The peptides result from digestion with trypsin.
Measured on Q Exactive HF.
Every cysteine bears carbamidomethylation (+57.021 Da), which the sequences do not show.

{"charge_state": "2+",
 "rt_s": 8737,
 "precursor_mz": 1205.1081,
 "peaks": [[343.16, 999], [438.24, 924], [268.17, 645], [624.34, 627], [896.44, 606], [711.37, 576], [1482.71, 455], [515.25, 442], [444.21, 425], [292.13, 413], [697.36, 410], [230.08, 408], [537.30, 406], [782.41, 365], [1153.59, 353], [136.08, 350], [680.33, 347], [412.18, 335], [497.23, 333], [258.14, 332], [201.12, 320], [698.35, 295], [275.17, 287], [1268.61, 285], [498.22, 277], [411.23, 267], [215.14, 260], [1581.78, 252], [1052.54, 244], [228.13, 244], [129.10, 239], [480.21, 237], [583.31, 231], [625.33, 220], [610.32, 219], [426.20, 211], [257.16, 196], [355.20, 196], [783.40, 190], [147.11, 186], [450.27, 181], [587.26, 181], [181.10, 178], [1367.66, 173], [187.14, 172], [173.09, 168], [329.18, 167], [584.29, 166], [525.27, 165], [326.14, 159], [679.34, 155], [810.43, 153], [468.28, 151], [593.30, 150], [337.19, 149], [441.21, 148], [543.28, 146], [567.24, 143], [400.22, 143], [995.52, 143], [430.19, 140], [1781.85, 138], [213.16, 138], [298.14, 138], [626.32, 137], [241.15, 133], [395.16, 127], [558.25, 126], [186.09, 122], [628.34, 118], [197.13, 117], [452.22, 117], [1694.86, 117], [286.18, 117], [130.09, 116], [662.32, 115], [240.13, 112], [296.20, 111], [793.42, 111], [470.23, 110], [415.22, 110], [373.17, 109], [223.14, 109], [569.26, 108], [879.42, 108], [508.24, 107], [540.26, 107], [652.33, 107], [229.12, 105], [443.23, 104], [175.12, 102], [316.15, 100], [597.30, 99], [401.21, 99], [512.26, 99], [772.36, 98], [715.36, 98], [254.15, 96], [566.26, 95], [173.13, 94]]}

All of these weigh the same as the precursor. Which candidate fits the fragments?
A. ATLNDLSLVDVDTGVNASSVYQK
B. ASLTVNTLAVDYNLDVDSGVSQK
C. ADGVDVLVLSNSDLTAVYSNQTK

Best fit: A
Matched fragment ions of the b and y series: 21 for A, 2 for B and 2 for C.

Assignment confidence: 99%
Marked peaks: 343.16 LND internal, 438.24 y3, 268.17 b3-H2O, 624.34 y5, 896.44 y8, 711.37 y6, 1482.71 y14, 515.25 b5, 444.21 TLND internal, 292.13 YQ internal, 697.36 b7-H2O, 230.08 ND internal, 537.30 y4, 782.41 y7, 1153.59 y11, 136.08 immonium Y, 497.23 b5-H2O, 258.14 y2-NH3, 201.12 LS internal, 698.35 b7-NH3, 275.17 y2, 1268.61 y12, 498.22 b5-NH3, 215.14 TL internal, 1581.78 y15, 1052.54 y10, 228.13 LN internal, 129.10 y1-H2O, 610.32 b6-H2O, 257.16 y2-H2O, 147.11 y1, 187.14 TL-CO internal, 173.09 b2, 329.18 TLN internal, 810.43 b8-H2O, 400.22 b4, 995.52 y9, 430.19 NDLS internal, 213.16 LV internal, 298.14 DLS-H2O internal, 186.09 NA internal, 628.34 b6, 197.13 TL-H2O internal, 1694.86 y16, 286.18 b3, 130.09 y1-NH3, 415.22 SLVD internal, 373.17 VDTG internal, 879.42 y8-NH3, 229.12 DL internal, 316.15 DLS internal, 715.36 b7, 173.13 LS-CO internal